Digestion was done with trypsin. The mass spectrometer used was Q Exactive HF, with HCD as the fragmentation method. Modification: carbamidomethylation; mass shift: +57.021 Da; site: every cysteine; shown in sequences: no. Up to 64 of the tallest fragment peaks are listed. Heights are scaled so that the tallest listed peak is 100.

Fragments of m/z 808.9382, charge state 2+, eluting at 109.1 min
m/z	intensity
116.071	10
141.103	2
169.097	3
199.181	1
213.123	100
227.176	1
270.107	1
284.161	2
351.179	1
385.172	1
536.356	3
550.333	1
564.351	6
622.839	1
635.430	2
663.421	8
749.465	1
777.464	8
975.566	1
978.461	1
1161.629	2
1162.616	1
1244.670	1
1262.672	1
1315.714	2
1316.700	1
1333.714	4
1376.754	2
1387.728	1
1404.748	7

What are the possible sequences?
{"ILSLHVNPTGETAAPP": "99%"}

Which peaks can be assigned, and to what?
116.071,y1
141.103,internal-AP-CO
169.097,internal-AP
199.181,a2
213.123,y2
227.176,b2
284.161,y3
351.179,internal-HVN
385.172,internal-PTGE
536.356,a5
564.351,b5
622.839,b12-H2O²⁺
663.421,b6
749.465,a7
777.464,b7
975.566,b9
1161.629,b11
1244.670,b12-H2O
1262.672,b12
1315.714,b13-H2O
1333.714,b13
1376.754,a14
1387.728,b14-NH3
1404.748,b14

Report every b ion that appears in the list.
b2, b5, b6, b7, b9, b11, b12, b13 and b14.

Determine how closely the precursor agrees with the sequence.
m/z (calc) = 808.9358; error = +3.0 ppm.

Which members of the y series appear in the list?
y1, y2 and y3.